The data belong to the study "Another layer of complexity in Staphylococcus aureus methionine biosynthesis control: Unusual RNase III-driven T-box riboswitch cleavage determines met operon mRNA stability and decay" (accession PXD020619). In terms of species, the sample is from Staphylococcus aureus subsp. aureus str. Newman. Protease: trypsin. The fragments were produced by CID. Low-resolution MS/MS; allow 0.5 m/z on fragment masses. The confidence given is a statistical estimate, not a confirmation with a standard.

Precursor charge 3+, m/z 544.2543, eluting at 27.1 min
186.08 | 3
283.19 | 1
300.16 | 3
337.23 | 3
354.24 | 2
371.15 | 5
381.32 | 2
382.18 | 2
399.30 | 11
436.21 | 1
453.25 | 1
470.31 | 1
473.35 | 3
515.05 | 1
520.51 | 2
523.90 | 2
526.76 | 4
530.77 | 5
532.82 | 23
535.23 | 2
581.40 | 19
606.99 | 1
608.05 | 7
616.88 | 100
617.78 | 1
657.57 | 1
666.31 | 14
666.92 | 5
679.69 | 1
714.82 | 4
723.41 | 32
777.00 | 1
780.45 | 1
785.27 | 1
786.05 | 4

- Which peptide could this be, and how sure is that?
  ANNVATDANHSYTSR[Label:13C(6)15N(4)]
Conf.: confident

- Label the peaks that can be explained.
  b2+ 186.08, b3+ 300.16, y9+++ 354.24, b4+ 399.30, y8++ 473.35, y9++ 530.77, y10++ 581.40, y11++ 616.88, y12++ 666.31, y13++ 723.41